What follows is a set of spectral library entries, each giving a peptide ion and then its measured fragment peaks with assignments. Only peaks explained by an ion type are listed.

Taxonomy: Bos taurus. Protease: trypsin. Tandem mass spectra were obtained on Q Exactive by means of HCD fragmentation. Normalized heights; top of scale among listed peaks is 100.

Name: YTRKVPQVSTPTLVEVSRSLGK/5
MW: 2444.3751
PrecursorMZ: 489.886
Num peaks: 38
171.113 15 internal LG
181.098 16 internal TP-H2O
183.113 16 internal SL-H2O
185.165 27 internal LV-CO
187.108 11 y2-NH3
198.124 12 internal PQ-CO
199.108 11 internal TP
201.124 54 internal SL
204.135 28 y2
213.160 11 internal LV
226.119 57 internal PQ
229.118 28 internal VE
324.696 14 b5 2+
325.188 20 internal VPQ
373.731 32 y7 2+
429.248 48 y12 3+
437.254 18 b7 2+
438.251 100 y8 2+
486.280 51 prec-H2O 5+
486.482 70 prec-NH3 5+
486.681 45 prec-NH3 5+ isotope
486.880 27 prec-NH3 5+ 2nd isotope
487.785 86 y9 2+
530.300 12 b9 2+
544.329 46 y10 2+
549.312 22 b4
571.821 23 b10-H2O 2+
580.825 70 b10 2+
594.853 17 y11 2+
600.346 24 b16 3+
629.376 13 y6-H2O
647.385 57 y6
670.870 24 b12-H2O 2+
679.874 21 b12 2+
746.452 77 y7
857.488 22 y8-H2O
875.495 89 y8
974.561 27 y9
How sure: 0.99

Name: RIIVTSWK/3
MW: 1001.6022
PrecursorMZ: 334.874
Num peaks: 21
72.082 25 imm. V
74.061 53 y1 2+
84.081 5 imm. K-NH3
86.097 100 imm. L/I
112.087 7 imm. R-NH3
129.102 2 y1-H2O
253.166 49 b2-NH3
270.193 46 b2
292.201 2 b5 2+
316.161 5 y2-NH3
333.188 35 y2
402.211 4 y3-H2O
403.195 3 y3-NH3
420.220 48 y3
454.350 17 a4
482.345 21 b4
503.256 3 y4-H2O
521.268 13 y4
555.397 3 a5
565.382 7 b5-H2O
583.389 2 b5
How sure: 0.90

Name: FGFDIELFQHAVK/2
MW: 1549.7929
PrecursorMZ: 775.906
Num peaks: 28
110.071 9 imm. H
120.081 100 imm. F
129.103 22 y1-H2O
130.086 4 y1-NH3
147.113 9 y1
177.102 12 a2
205.097 20 b2
209.104 6 internal HA
243.134 7 internal IE
246.182 4 y2
263.103 8 internal FD
308.173 5 internal HAV
317.218 6 y3
320.125 16 internal GFD
352.166 5 b3
413.194 4 internal FQH
454.280 14 y4
467.192 25 b4
471.243 4 internal DIEL
484.231 6 internal FQHA
582.337 7 y5
729.405 15 y6
842.489 16 y7
953.522 5 y8-H2O
954.499 5 y8-NH3
971.531 19 y8
1084.610 9 y9
1199.647 10 y10
How sure: 0.99

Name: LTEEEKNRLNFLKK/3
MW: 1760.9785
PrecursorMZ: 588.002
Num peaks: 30
129.103 100 y1-H2O
130.087 29 y1-NH3
147.113 28 y1
187.144 43 a2
197.129 19 b2-H2O
203.103 19 internal TE-CO
213.087 9 internal TE-H2O
215.139 19 b2
231.098 24 internal TE
241.081 9 internal EE-H2O
242.187 8 internal LK
257.197 8 y2-H2O
259.092 8 internal EE
275.208 31 y2
326.171 5 b3-H2O
388.291 6 y3
550.303 8 y13 3+
580.863 6 y9 2+
614.327 5 b10 2+
645.391 16 y10 2+
679.348 4 b11-NH3 2+
687.855 4 b11 2+
688.361 5 b11 2+ isotope
700.906 5 y11-H2O 2+
709.909 24 y11 2+
765.426 9 y12-H2O 2+
774.432 39 y12 2+
815.945 8 y13-H2O 2+
824.955 44 y13 2+
1374.703 6 b11
How sure: 0.99